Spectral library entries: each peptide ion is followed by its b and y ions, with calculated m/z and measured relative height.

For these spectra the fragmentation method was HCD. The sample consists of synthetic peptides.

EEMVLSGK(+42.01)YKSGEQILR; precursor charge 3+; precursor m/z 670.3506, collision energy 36
1. 175.119:27 y1
2. 259.092:59 b2
3. 288.203:8 y2
4. 390.133:14 b3
5. 401.287:6 y3
6. 465.772:3 y8^2
7. 529.346:14 y4
8. 547.304:5 y9^2
9. 632.356:15 y10^2
10. 658.388:3 y5
11. 660.867:23 y11^2
12. 704.383:68 y12^2
13. 715.410:35 y6
14. 760.925:50 y13^2
15. 802.442:100 y7
16. 810.459:12 y14^2
17. 875.980:7 y15^2
18. 930.537:62 y8
19. 1093.600:65 y9
20. 1320.727:8 y11
21. 1407.759:14 y12

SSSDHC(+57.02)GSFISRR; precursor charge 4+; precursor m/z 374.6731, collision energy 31
1. 175.071:14 b2
2. 175.119:26 y1
3. 266.172:3 y4^2
4. 339.706:4 y5^2
5. 373.854:59 y9^3
6. 383.222:6 y6^2
7. 411.733:38 y7^2
8. 412.196:10 y10^3
9. 418.252:7 y3
10. 441.207:28 y11^3
11. 470.218:21 y12^3
12. 491.748:100 y8^2
13. 531.336:3 y4
14. 560.277:37 y9^2
15. 617.791:14 y10^2
16. 731.241:1 b7

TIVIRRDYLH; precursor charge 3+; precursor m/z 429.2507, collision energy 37
1. 156.077:100 y1
2. 215.139:10 b2
3. 269.161:5 y2
4. 314.207:1 b3
5. 370.250:4 b6^2
6. 427.764:73 b7^2
7. 432.224:3 y3
8. 486.772:3 y7^2
9. 509.296:9 b8^2
10. 536.307:17 y8^2
11. 565.838:2 b9^2
12. 592.849:6 y9^2

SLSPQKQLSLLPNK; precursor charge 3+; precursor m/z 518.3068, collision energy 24
1. 147.113:4 y1
2. 201.123:35 b2
3. 288.155:12 b3
4. 336.208:1 y6^2
5. 358.208:31 y3
6. 385.208:10 b4
7. 441.756:2 b8^2
8. 471.293:13 y4
9. 485.272:4 b9^2
10. 584.377:14 y5
11. 584.856:2 y10^2
12. 633.382:48 y11^2
13. 641.362:1 b6
14. 671.409:27 y6
15. 676.898:100 y12^2
16. 769.420:13 b7
17. 784.493:7 y7
18. 882.504:4 b8
19. 969.536:1 b9
20. 1040.646:1 y9

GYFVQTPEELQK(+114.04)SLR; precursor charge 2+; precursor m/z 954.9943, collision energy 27
1. 175.119:2 y1
2. 221.092:7 b2
3. 288.203:1 y2
4. 368.160:41 b3
5. 375.235:3 y3
6. 467.229:14 b4
7. 595.287:4 b5
8. 607.330:10 y9^2
9. 617.373:5 y4
10. 657.854:6 y10^2
11. 696.335:10 b6
12. 721.884:3 y11^2
13. 745.432:6 y5
14. 771.418:5 y12^2
15. 844.952:3 y13^2
16. 858.516:6 y6
17. 987.558:4 y7
18. 1116.601:3 y8
19. 1213.654:100 y9
20. 1314.701:40 y10
21. 1442.760:24 y11
22. 1541.828:4 y12

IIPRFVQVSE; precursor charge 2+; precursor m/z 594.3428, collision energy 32
1. 148.060:23 y1
2. 227.175:16 b2
3. 235.092:40 y2
4. 314.202:18 b5^2
5. 334.161:3 y3
6. 480.329:2 b4
7. 726.466:6 b6
8. 854.525:31 b7
9. 953.593:20 b8
10. 961.510:100 y8
11. 1040.625:6 b9

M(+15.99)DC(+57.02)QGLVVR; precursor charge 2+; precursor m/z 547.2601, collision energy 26
1. 175.119:34 y1
2. 263.070:44 b2
3. 274.187:52 y2
4. 373.256:67 y3
5. 416.229:22 y7^2
6. 423.100:32 b3
7. 486.340:18 y4
8. 543.361:100 y5
9. 551.159:15 b4
10. 608.180:8 b5
11. 671.420:68 y6
12. 721.264:12 b6
13. 820.333:11 b7
14. 831.451:75 y7
15. 919.401:6 b8
16. 946.477:33 y8

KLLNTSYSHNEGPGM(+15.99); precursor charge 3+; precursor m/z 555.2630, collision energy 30
1. 166.053:90 y1
2. 223.075:37 y2
3. 242.186:7 b2
4. 320.127:31 y3
5. 355.270:7 b3
6. 377.149:11 y4
7. 469.313:2 b4
8. 522.777:9 b9^2
9. 570.361:5 b5
10. 579.799:28 b10^2
11. 644.320:30 b11^2
12. 657.393:3 b6
13. 672.831:100 b12^2
14. 721.357:16 b13^2
15. 749.868:69 b14^2
16. 820.456:4 b7
17. 844.325:4 y8
18. 907.488:6 b8
19. 1007.389:3 y9
20. 1044.547:5 b9

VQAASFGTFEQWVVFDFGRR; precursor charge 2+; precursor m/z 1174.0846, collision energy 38
1. 175.119:69 y1
2. 228.134:69 b2
3. 299.171:69 b3
4. 370.208:6 b4
5. 535.310:100 y4
6. 650.337:3 y5
7. 655.344:15 y10^2
8. 793.399:5 y12^2
9. 872.434:4 y14^2
10. 896.474:11 y7
11. 989.484:4 y16^2
12. 1025.002:10 y17^2
13. 1060.521:13 y18^2
14. 1124.550:5 y19^2
15. 1181.621:4 y9
16. 1309.680:5 y10

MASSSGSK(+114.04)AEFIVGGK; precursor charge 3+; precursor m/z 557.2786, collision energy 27
1. 147.113:6 y1
2. 203.085:36 b2
3. 204.134:7 y2
4. 261.156:40 y3
5. 290.117:6 b3
6. 310.692:1 y6^2
7. 360.224:31 y4
8. 473.308:16 y5
9. 531.801:8 y9^2
10. 575.317:9 y10^2
11. 603.828:14 y11^2
12. 620.377:26 y6
13. 647.344:24 y12^2
14. 690.859:24 y13^2
15. 705.340:2 b13^2
16. 734.376:100 y14^2
17. 749.419:34 y7
18. 762.362:2 b15^2
19. 769.894:80 y15^2
20. 820.456:40 y8
21. 850.372:2 b8
22. 1050.452:2 b10
23. 1062.594:6 y9
24. 1149.626:4 y10
25. 1197.521:2 b11
26. 1206.648:5 y11
27. 1293.680:2 y12

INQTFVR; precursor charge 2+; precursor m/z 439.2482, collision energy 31
1. 175.119:43 y1
2. 228.134:23 b2
3. 274.187:11 y2
4. 356.193:5 b3
5. 421.256:29 y3
6. 522.303:56 y4
7. 650.362:82 y5
8. 764.405:100 y6